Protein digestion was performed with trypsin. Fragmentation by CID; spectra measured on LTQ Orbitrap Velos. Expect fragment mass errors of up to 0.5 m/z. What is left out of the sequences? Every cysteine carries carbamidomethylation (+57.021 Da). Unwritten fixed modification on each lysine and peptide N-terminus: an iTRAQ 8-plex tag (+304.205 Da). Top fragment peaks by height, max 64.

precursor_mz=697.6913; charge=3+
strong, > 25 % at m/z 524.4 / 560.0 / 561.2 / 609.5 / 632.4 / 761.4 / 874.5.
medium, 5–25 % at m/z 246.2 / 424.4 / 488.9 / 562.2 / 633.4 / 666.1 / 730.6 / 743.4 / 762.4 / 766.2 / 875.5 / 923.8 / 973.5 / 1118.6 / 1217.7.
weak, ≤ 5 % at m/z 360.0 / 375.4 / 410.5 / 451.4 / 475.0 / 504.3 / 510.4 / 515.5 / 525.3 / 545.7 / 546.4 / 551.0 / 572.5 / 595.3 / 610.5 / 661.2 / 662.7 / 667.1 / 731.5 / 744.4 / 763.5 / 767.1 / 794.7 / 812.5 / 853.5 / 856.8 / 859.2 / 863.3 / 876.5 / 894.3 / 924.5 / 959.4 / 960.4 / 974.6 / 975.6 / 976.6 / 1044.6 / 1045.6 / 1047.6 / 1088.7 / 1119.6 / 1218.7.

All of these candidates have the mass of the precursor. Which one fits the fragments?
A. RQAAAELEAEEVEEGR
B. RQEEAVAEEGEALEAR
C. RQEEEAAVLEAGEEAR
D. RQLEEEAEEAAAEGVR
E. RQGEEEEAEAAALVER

Option: C; peptide: RQEEEAAVLEAGEEAR.

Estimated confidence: 99%
Matched peaks:
246.2,y2
504.3,y4
561.2,y5
632.4,y6
761.4,y7
874.5,y8
973.5,y9
1044.6,y10
424.4,b4^2
976.6,b5
488.9,b5^2
1047.6,b6
524.4,b6^2
1118.6,b7
560.0,b7^2
1217.7,b8
609.5,b8^2
666.1,b9^2
730.6,b10^2
766.2,b11^2
794.7,b12^2
859.2,b13^2
562.2,y5 M+1
633.4,y6 M+1
762.4,y7 M+1
875.5,y8 M+1
974.6,y9 M+1
1045.6,y10 M+1
1119.6,b7 M+1
1218.7,b8 M+1